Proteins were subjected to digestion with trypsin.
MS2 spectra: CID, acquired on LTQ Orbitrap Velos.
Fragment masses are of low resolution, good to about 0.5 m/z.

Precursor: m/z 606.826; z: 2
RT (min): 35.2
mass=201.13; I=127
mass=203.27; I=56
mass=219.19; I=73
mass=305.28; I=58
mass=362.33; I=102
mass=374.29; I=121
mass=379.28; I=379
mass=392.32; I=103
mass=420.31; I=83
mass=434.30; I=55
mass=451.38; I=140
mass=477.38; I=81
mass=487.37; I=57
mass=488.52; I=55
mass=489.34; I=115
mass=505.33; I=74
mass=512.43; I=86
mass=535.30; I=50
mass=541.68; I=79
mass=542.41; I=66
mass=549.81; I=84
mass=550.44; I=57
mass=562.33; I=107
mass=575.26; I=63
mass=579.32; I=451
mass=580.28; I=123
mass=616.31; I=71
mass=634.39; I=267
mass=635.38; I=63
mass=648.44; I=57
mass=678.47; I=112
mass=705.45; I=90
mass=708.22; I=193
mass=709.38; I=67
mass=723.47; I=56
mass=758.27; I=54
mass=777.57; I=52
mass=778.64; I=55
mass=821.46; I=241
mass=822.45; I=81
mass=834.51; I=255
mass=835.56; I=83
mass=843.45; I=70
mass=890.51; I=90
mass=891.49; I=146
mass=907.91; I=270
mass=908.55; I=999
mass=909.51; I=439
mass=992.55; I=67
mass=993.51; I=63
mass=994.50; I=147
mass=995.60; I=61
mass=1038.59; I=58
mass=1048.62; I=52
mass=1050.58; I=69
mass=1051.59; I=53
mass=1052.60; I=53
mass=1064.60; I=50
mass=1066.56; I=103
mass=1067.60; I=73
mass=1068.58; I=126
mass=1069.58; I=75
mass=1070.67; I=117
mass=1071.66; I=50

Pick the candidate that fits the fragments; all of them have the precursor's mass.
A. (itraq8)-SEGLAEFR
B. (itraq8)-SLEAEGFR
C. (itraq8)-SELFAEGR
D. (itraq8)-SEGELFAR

Final answer: B, (itraq8)-SLEAEGFR. Ion matches (b and y): 6 for A, 11 for B, 5 for C and 4 for D.

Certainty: 99%
Matched peaks: y_2-17 (305.28), y_3 (379.28), b_1 (392.32), a_2 (477.38), b_2-18 (487.37), b_2 (505.33), y_5-17 (562.33), y_5 (579.32), y_5 M+1 (580.28), b_3-18 (616.31), b_3 (634.39), b_3 M+1 (635.38), b_4 (705.45), y_6 (708.22), y_6 M+1 (709.38), y_7 (821.46), y_7 M+1 (822.45), b_5 (834.51), b_5 M+1 (835.56), b_6 (891.49), b_7 (1038.59)